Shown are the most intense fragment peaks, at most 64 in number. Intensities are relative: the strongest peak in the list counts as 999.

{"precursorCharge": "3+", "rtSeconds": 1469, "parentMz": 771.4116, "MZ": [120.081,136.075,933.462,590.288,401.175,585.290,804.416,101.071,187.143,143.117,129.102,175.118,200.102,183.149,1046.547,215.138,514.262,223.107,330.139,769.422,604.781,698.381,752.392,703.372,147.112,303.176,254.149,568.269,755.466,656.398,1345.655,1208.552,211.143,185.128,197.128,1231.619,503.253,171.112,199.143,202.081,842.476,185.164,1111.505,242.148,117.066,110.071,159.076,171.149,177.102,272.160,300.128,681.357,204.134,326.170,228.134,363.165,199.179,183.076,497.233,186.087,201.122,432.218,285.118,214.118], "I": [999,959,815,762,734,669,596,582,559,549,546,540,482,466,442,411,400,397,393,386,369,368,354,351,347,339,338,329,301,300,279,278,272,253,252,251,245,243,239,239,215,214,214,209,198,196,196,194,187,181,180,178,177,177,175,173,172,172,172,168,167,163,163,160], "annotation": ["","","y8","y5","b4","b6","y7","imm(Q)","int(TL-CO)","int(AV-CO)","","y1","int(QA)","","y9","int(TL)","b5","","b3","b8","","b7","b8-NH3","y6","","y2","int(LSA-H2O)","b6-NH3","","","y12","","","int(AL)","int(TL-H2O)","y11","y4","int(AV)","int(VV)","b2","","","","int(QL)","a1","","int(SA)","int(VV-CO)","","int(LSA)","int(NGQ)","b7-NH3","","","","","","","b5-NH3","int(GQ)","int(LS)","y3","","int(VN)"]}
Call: (cam)-SGQALALAVVNGQLETLSAEQR (confidence 70%)

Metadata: Protein cleavage by trypsin. Instrument: Q Exactive HF, HCD.